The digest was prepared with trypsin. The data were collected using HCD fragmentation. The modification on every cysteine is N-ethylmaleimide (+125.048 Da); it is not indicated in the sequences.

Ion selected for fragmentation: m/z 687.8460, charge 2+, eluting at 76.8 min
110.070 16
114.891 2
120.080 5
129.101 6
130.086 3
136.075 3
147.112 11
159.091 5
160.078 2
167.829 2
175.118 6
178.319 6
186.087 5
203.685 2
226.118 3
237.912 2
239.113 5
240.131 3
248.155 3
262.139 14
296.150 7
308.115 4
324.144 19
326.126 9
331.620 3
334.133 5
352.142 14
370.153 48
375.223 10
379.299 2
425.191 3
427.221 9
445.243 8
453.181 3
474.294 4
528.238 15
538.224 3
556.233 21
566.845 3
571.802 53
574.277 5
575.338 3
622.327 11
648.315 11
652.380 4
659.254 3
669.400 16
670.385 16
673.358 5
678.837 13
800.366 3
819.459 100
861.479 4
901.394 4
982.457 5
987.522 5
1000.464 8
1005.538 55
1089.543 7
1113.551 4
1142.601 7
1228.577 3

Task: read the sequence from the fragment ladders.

Given a precursor m/z of 687.8460 and a charge of 2+, the neutral mass equals 1373.677 Da.

Start at 19.018 (water plus a proton) and follow the y series from the C-terminus:
y1 147.112: +128.094 = K
y2 262.139: +115.027 = D
y3 375.223: +113.084 = L/I
y4 474.294: +99.071 = V
y5 575.338: +101.044 = T
y7 819.459: +244.121 = possibly F + P, or L/I + M (order not shown)
y8 1005.538: +186.079 = W
y9 1142.601: +137.063 = H
From the last y ion up to MH+: 232.08 = possibly M + T (order not shown)

Reading the b ions from the N-terminus, with a proton (1.007) as the start:
b ion 370.153: +369.146 = an open gap
b ion 556.233: +186.080 = W
b ion 901.394: +345.161 = an open gap
b ion 1000.464: +99.070 = V
b ion 1113.551: +113.087 = L/I
b ion 1228.577: +115.026 = D
Taking water and the last b ion from MH+ leaves 128.10 = K

Together the steps give {232.08}HW{244.121}TVLDK, with each open stretch written as its mass. Read L as L or I.

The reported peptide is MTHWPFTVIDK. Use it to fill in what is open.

Gap 232.08 -> MT (232.088)
Gap 244.121 -> PF (244.121)
Peptide mass: 1373.680 Da (calculated).

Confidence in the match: near certain, 99%
Peak annotations:
819.459 y7
1005.538 y8
571.802 y9(2+)
370.153 b3
556.233 b4
324.144 int(HW)
110.070 immonium H
528.238 a4
352.142 b3-H2O
262.139 y2
678.837 prec-H2O(2+)
622.327 y10(2+)
147.112 y1
375.223 y3
1000.464 b8
445.243 int(PFTV)
1142.601 y9
296.150 int(HW-CO)
129.101 y1-H2O
120.080 immonium F
982.457 b8-H2O
159.091 immonium W
239.113 int(TH)
987.522 y8-H2O
673.358 int(PFTVID)
1113.551 b9
474.294 y4
901.394 b7
425.191 int(THW)
575.338 y5
1228.577 b10
130.086 y1-NH3
538.224 b4-H2O